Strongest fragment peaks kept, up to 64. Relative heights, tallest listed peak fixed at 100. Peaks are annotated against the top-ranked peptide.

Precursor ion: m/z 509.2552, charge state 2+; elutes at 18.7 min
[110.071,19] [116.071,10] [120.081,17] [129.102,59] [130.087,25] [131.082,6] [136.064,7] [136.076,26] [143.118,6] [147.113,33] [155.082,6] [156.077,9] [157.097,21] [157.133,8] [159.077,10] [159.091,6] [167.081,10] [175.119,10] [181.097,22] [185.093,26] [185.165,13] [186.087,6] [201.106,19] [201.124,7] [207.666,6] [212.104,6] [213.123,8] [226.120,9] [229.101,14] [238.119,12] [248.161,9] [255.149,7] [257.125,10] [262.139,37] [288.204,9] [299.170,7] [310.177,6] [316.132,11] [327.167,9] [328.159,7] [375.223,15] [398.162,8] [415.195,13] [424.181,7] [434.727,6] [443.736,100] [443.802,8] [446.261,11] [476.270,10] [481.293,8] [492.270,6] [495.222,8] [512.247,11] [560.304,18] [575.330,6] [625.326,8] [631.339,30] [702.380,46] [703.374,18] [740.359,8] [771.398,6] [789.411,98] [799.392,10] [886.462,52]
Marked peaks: y1 (147.113), y2 (262.139), y3 (375.223), y4 (446.261), y5 (560.304), y6 (631.339), y7 (702.380), y8 (789.411), y9 (886.462), y9^2+ (443.736), b2 (229.101), b3 (316.132), y1-18 (129.102), y1-17 (130.087), y8-18 (771.398), y9-18^2+ (434.727), a2 (201.106), internal-SA-28 (131.082), internal-PS-28 (157.097), internal-SA (159.077), internal-PS-18 (167.081), internal-PS (185.093), internal-AN (186.087), internal-AAN (257.125), internal-NAI (299.170), internal-PSAA (327.167), internal-AANA (328.159), internal-PSAANA (512.247)
Proposed peptide: MPSAANAIDK
Confidence in the match: very strong, 99%
Alternative assignments: none
PTMs: none
Theoretical neutral mass: 1016.4961 Da
Error: -0.2 ppm
Residues the ladder does not order: none

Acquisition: The digestion used trypsin. The spectra come from Q Exactive, and fragmentation was by HCD.